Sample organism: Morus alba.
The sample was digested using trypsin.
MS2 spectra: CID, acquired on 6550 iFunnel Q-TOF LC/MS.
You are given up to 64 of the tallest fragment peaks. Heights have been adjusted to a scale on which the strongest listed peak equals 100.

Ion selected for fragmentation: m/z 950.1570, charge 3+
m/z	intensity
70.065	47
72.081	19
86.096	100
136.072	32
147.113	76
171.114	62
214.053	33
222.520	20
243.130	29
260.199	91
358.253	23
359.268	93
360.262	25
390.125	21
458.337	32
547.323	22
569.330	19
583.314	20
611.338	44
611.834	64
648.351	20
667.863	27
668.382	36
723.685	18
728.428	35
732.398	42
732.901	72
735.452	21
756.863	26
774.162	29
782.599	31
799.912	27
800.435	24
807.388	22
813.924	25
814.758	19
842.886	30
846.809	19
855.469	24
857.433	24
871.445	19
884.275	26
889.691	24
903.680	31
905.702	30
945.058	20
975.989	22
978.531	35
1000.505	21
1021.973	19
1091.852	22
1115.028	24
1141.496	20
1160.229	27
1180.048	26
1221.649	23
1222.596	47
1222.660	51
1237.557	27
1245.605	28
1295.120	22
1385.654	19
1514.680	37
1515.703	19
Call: KPAHIFLDELGIEYDEQDNYVVIK
Estimated probability: 90%
Alternative assignments: -
Mods: none | Precursor mass error: +5.6 ppm | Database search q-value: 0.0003 | From protein: Thiamine thiazole synthase, chloroplastic (THI1, W9S2E9) | Position in protein: 140-163 | Observed mass: 2847.449 Da | Stretches of unproven order: K1-G11, Q17-D18, N19-Y20
Assignments:
imm P: 70.065
imm V: 72.081
imm L/I: 86.096
y1: 147.113
y2: 260.199
y3: 359.268
y4: 458.337
b11++: 611.338
b11++ 13C: 611.834
b13++: 732.398
b13++ 13C: 732.901
y6: 735.452
b14++: 813.924
b15++: 871.445
y8: 978.531
b11: 1221.649
y10: 1222.596
b21++: 1245.605
b22++: 1295.120
y11: 1385.654
y12: 1514.680